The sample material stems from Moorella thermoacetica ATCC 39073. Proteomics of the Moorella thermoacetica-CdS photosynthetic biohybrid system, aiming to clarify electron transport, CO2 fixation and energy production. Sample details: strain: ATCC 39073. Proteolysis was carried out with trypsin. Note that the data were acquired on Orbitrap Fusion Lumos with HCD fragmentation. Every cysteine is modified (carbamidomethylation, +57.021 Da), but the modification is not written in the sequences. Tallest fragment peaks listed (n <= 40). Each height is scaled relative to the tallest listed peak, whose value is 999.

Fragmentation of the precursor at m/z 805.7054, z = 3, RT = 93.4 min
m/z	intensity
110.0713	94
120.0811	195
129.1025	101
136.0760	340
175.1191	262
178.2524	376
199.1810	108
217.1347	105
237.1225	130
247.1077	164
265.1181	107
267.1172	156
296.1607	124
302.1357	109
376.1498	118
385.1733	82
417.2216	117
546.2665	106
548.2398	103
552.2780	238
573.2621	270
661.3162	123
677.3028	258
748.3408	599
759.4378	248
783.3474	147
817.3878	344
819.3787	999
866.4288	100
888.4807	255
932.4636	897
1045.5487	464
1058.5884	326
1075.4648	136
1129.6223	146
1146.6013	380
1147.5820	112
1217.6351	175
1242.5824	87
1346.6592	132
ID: YAHVTFFFNGGVEEPFPGEDR
Certainty: 0.90
PTMs: none
Calculated monoisotopic mass: 2414.0968 Da
Share of listed intensity explained: 19%
Bonds covered: 5 of 20
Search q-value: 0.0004
Precursor neutral mass: 2414.094 Da
Peak annotations:
175.1191  y1
573.2621  y5
817.3878  y7
1075.4648  y9
866.4288  b7
110.0713  imm(H)
120.0811  imm(F)
136.0760  imm(Y)
Another precursor seems to contribute: YTEATLLAAMENAGR/2 at m/z 805.90, with b2 265.1181, y4 417.2216, y5 546.2665, y6 677.3028, y7 748.3408, y8 819.3787, y9 932.4636, y10 1045.5487, y11 1146.6013, y12 1217.6351